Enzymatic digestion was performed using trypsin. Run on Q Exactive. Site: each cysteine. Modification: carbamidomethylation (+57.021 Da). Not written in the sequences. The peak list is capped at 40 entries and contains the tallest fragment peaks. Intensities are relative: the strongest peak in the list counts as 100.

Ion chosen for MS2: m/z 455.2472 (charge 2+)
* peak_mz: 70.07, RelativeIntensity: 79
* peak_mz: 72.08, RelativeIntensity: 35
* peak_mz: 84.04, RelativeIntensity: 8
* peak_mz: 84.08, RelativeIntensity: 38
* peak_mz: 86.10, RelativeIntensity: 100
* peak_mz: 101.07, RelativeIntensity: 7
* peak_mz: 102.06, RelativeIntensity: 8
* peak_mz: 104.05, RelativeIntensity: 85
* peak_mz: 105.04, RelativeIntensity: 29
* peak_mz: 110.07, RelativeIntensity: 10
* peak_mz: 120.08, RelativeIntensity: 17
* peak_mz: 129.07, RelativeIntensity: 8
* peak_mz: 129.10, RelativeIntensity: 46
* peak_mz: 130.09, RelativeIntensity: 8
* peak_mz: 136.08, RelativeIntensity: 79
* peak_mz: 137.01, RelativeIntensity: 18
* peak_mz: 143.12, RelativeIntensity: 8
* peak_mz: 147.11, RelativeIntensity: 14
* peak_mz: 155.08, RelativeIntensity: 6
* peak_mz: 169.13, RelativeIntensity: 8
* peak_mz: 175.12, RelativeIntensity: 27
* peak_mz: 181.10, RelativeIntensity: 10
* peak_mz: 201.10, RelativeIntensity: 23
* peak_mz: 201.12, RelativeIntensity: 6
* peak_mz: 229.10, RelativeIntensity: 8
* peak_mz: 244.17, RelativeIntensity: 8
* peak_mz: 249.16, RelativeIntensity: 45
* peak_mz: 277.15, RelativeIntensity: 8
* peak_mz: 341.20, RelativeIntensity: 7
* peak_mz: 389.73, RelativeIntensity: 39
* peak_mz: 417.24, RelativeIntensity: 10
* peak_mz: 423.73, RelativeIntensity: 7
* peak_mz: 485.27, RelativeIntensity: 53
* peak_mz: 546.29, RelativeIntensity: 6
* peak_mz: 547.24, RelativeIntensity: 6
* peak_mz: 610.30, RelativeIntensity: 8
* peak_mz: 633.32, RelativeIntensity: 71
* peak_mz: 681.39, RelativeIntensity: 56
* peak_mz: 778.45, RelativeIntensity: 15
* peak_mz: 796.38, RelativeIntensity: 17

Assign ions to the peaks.
* 147.11 = y1
* 244.17 = y2
* 485.27 = y5
* 681.39 = y7
* 341.20 = y7++
* 389.73 = y8++
* 229.10 = b2
* 129.10 = y1-H2O
* 130.09 = y1-NH3
* 201.10 = a2
* 155.08 = GP internal
* 70.07 = imm P
* 72.08 = imm V
* 84.08 = imm K-NH3
* 104.05 = imm M

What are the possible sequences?
MPPVPSGPK
Certainty: 0.99
Lower-ranked matches: nothing close